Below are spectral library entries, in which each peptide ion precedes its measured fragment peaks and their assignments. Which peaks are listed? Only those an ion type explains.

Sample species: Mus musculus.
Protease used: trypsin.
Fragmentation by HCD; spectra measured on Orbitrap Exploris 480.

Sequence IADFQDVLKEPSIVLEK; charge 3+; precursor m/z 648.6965
157.134	84	a(2)
185.129	55	b(2)
244.093	25	int(QD)
258.147	35	y(2)-H2O
343.162	46	int(QDV)
389.239	41	y(3)
767.467	33	y(7)-H2O
785.471	92	y(7)
822.974	36	y(14)^2+
880.481	51	y(15)^2+
914.516	44	y(8)
915.998	69	y(16)^2+
916.497	100	y(16)^2+ 13C
1042.628	54	y(9)
1155.687	28	y(10)
1369.808	36	y(12)
Confidence: near certain